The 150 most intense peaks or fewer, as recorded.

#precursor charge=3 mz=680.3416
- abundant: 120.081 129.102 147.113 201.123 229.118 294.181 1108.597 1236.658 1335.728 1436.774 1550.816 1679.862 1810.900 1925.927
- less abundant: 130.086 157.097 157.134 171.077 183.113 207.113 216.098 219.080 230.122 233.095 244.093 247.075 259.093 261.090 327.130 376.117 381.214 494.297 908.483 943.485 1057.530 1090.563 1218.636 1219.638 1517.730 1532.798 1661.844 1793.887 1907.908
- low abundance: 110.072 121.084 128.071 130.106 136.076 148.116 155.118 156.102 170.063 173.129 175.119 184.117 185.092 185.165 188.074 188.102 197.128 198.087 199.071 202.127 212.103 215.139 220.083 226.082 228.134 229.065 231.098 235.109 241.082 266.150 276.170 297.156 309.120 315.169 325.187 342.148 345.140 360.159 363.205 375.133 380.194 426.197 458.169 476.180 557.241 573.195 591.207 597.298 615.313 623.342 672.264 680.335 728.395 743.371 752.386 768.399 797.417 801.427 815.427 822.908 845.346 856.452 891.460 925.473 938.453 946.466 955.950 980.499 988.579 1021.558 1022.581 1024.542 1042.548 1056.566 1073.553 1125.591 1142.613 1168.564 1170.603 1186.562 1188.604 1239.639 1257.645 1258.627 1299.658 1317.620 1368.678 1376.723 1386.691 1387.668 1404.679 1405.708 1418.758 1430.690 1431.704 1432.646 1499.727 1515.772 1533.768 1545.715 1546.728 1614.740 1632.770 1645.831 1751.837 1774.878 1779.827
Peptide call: IDMENTVQSLREELSFK (0.99)
Elemental formula: C87H143N23O31S
Error: -0.6 ppm
Share of listed intensity explained: 76%
Cleavages seen: 16 of 16
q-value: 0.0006
Observed mass: 2038.003 Da
Order taken from the database: none
Peak annotations: F immonium = 120.081 | F immonium M+1 = 121.084 | y_1-H2O = 129.102 | y_1-NH3 = 130.086 | y_1-H2O M+1 = 130.106 | y_1 = 147.113 | y_1 M+1 = 148.116 | int NT-CO = 188.102 | int NT-H2O = 198.087 | a_2 = 201.123 | a_2 M+1 = 202.127 | int SF-CO = 207.113 | int NT = 216.098 | int DM-CO = 219.080 | int DM-CO M+1 = 220.083 | int EN-H2O = 226.082 | int VQ = 228.134 | b_2 = 229.118 | b_2 M+1 = 230.122 | int EE-CO = 231.098 | int ME-CO = 233.095 | int SF = 235.109 | int EE-H2O = 241.082 | int EN = 244.093 | int DM = 247.075 | int EE = 259.093 | int ME = 261.090 | y_2-H2O = 276.170 | y_2 = 294.181 | int NTV-H2O = 297.156 | int NTV = 315.169 | int ENT-H2O = 327.130 | b_3-H2O = 342.148 | int ENT = 345.140 | b_3 = 360.159 | y_3-H2O = 363.205 | int MEN = 375.133 | int DME = 376.117 | y_3 = 381.214 | int MENT = 476.180 | y_4 = 494.297 | y_5 = 623.342 | y_6 = 752.386 | y_7-NH3 = 891.460 | y_7 = 908.483 | y_8 = 1021.558 | y_9 = 1108.597 | y_10-NH3 = 1219.638 | y_10 = 1236.658 | y_11 = 1335.728 | y_12-H2O = 1418.758 | y_12 = 1436.774 | a_13 = 1517.730 | y_13-H2O = 1532.798 | b_13 = 1545.715 | b_13 M+1 = 1546.728 | y_13 = 1550.816 | y_14-H2O = 1661.844 | y_14 = 1679.862 | y_15-NH3 = 1793.887 | y_15 = 1810.900 | y_16-H2O = 1907.908 | y_16 = 1925.927

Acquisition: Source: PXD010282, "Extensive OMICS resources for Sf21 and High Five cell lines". Organisms in this study: Spodoptera frugiperda and Trichoplusia ni. Experimental condition: strain: Sf21; material: cells; extract: tryptic peptides, high pH reversed-phase prefractionated; method: MaxQuant Andromeda peak list, HCD FTMS. For digestion, trypsin was used. Where isotope peaks gave a fragment's charge, it was converted to its singly charged m/z.